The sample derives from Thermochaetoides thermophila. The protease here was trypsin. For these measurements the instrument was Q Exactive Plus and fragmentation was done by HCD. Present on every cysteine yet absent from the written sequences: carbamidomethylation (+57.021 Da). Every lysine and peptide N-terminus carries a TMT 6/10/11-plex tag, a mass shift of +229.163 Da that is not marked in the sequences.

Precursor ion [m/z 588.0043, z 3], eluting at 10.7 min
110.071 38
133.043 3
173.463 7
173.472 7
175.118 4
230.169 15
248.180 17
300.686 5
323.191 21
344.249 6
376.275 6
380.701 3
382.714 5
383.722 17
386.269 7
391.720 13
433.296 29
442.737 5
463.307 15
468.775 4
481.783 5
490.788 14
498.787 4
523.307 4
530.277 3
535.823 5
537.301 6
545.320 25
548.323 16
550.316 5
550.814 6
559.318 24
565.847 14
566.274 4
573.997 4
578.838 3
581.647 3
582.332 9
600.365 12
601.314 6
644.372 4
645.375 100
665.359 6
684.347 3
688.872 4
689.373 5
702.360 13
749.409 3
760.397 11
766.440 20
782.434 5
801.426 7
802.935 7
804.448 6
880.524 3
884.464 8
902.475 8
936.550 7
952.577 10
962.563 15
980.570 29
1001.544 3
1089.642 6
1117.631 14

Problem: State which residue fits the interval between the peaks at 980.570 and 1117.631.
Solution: The interval measures 137.061 and matches histidine (H), residue mass 137.059.

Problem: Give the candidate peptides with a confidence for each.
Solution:
* RPAPDLTHPDGK (confidence 0.99)

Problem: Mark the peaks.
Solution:
376.275: y(1) +K
433.296: y(2) +G
548.323: y(3) +D
645.375: y(4) +P
323.191: y(4)++
782.434: y(5) +H
391.720: y(5)++
498.787: y(7)++ +LT
688.872: y(11)++
386.269: b(1) +R
766.440: b(5)
383.722: b(5)++
980.570: b(7) +LT
490.788: b(7)++
1117.631: b(8) +H
559.318: b(8)++
665.359: b(10)++ +PD
382.714: y(5)-H2O++
749.409: b(5)-NH3
962.563: b(7)-H2O
481.783: b(7)-H2O++
550.316: b(8)-H2O++
952.577: a(7)
582.332: precursor-NH3+++
110.071: imm H
230.169: whole tag
550.814: b(8)-H2O++ isotope
689.373: y(11)++ isotope
Apparently also in the isolation window: NADATVTVCHSK, charge 3, m/z 587.65; its peaks: y(2) 463.307, b(3) 530.277, y(3) 600.365, b(4) 601.314, b(5) 702.360, y(4) 760.397, b(6) 801.426, b(7) 902.475, b(8) 1001.544